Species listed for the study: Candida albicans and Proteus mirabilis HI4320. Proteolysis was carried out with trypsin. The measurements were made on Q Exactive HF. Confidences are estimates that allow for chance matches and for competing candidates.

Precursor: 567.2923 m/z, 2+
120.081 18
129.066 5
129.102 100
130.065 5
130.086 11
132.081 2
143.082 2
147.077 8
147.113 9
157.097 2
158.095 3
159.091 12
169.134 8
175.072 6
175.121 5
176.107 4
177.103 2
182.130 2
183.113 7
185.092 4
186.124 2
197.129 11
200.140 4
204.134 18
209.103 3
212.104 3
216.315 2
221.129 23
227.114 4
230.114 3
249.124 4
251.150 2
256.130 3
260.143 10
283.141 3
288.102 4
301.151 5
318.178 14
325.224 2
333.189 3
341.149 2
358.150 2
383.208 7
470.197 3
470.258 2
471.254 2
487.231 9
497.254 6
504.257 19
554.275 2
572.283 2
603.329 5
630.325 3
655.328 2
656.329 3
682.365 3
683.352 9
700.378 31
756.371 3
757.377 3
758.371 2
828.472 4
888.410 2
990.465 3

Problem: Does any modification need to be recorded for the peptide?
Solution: Nope.

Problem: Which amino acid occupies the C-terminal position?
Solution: K (lysine).

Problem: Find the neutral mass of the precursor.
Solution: 1132.570 Da. Working: subtract the proton mass 1.00728 from the m/z, then multiply by 2.

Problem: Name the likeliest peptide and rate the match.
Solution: SSMKPVWNGK
Assignment confidence: firm

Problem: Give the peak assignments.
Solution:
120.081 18 ?
129.066 5 ?
129.102 100 y1-H2O
130.065 5 ?
130.086 11 y1-NH3
132.081 2 ?
143.082 2 ?
147.077 8 a2
147.113 9 y1
157.097 2 ?
158.095 3 ?
159.091 12 imm. W
169.134 8 ?
175.072 6 b2
175.121 5 ?
176.107 4 ?
177.103 2 ?
182.130 2 ?
183.113 7 ?
185.092 4 ?
186.124 2 y2-H2O
197.129 11 ?
200.140 4 ?
204.134 18 y2
209.103 3 ?
212.104 3 ?
216.315 2 ?
221.129 23 ?
227.114 4 ?
230.114 3 ?
249.124 4 ?
251.150 2 ?
256.130 3 ?
260.143 10 ?
283.141 3 ?
288.102 4 b3-H2O
301.151 5 y3-NH3
318.178 14 y3
325.224 2 int(KPV)
333.189 3 ?
341.149 2 ?
358.150 2 int(WNG)
383.208 7 int(PVW)
470.197 3 ?
470.258 2 ?
471.254 2 ?
487.231 9 y4-NH3
497.254 6 int(PVWN)
504.257 19 y4
554.275 2 int(PVWNG)
572.283 2 ?
603.329 5 y5
630.325 3 b6
655.328 2 ?
656.329 3 ?
682.365 3 ?
683.352 9 y6-NH3
700.378 31 y6
756.371 3 ?
757.377 3 ?
758.371 2 ?
828.472 4 y7
888.410 2 ?
990.465 3 ?

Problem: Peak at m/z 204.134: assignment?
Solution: The m/z 204.134 peak is y2, meaning the last 2 residues (GK), charge 1+.

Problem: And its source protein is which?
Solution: Acetyltransferase component of pyruvate dehydrogenase complex (aceF, B4F0Y7, Proteus mirabilis), residues 569 to 578.

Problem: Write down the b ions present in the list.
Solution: b2 and b6.

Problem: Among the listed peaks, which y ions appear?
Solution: y1, y2, y3, y4, y5, y6 and y7.